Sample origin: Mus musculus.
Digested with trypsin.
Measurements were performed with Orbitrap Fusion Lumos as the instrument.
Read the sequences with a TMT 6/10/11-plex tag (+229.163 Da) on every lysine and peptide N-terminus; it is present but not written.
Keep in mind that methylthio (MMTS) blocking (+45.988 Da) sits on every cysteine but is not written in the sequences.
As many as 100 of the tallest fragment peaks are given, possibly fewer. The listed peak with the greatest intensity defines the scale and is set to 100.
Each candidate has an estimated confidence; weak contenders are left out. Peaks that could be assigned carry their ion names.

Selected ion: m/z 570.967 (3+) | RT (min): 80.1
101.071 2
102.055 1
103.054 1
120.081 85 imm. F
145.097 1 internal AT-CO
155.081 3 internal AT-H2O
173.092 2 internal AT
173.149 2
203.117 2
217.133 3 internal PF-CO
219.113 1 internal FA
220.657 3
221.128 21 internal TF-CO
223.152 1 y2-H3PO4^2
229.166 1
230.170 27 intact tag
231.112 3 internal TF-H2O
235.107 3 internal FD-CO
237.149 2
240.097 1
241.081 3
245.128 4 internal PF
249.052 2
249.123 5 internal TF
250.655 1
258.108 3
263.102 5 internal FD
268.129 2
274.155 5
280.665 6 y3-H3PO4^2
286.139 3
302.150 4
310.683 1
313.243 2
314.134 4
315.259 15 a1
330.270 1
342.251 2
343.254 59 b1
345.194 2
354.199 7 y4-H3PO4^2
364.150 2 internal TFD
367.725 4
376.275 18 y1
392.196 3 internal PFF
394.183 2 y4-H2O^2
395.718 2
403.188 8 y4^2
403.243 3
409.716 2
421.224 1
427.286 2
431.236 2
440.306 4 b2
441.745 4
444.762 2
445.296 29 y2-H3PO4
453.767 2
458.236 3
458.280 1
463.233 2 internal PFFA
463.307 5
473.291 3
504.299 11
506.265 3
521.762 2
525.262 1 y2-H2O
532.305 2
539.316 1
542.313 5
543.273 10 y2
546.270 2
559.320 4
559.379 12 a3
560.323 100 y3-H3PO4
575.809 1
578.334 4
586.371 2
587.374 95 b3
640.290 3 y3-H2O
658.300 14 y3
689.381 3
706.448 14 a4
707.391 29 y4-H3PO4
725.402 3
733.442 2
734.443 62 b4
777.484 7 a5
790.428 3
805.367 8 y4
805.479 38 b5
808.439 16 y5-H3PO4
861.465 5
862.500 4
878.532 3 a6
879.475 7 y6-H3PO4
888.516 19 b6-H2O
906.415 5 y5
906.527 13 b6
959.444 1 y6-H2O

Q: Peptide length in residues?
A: 10 residues in total.

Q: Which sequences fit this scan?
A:
#1 IPFFATFDS(+79.97)K - 0.99

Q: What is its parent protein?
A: Calsequestrin-1 (Casq1, O09165), residues 208 to 217.

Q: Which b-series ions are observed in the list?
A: b1, b2, b3, b4, b5 and b6.

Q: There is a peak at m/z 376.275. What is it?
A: The peak at m/z 376.275 belongs to y1, i.e. the last residue (K), charge 1+.

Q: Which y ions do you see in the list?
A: y1, y2, y3, y4 and y5.